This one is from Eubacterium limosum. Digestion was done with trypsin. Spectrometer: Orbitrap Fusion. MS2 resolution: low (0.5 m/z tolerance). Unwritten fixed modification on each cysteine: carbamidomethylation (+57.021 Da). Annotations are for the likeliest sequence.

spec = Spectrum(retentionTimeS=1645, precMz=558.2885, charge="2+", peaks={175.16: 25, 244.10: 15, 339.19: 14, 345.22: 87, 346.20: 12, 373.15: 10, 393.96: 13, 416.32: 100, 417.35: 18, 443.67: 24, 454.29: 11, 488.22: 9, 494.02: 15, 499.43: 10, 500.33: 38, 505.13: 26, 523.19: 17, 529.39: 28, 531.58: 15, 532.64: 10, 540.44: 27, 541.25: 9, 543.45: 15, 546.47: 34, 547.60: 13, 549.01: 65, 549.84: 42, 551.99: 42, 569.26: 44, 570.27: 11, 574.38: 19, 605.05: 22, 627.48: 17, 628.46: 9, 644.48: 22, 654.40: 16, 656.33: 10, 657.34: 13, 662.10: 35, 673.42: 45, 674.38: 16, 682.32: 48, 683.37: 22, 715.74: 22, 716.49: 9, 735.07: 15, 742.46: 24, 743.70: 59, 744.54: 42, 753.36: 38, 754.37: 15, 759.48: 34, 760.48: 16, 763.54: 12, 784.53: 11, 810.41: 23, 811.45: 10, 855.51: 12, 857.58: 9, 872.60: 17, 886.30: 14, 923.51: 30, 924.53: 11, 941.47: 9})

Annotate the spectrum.
y1	175.16
b2	244.10
b3-H2O	339.19
y3	345.22
y4	416.32
y4+i	417.35
b4-H2O	454.29
y9(2+)	494.02
y5	529.39
precursor-H2O(2+)	549.01
b5-H2O	569.26
y6	644.48
b6-H2O	682.32
y7-NH3	742.46
b7-H2O	753.36
y7	759.48
y7+i	760.48
b8-H2O	810.41
b8-H2O+i	811.45
y8-NH3	855.51
y8	872.60
b9-H2O	923.51
b9-H2O+i	924.53
b9	941.47

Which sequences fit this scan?
  ENLDDIAGIR 0.99

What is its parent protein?
GTP pyrophosphokinase (B2M23_10595, A0AAC9QUN6), residues 108 to 117; number of other genes with the same peptide: 1.

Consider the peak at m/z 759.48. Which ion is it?
mz=759.48; ion=y7; description=the last 7 residues (DDIAGIR), charge 1+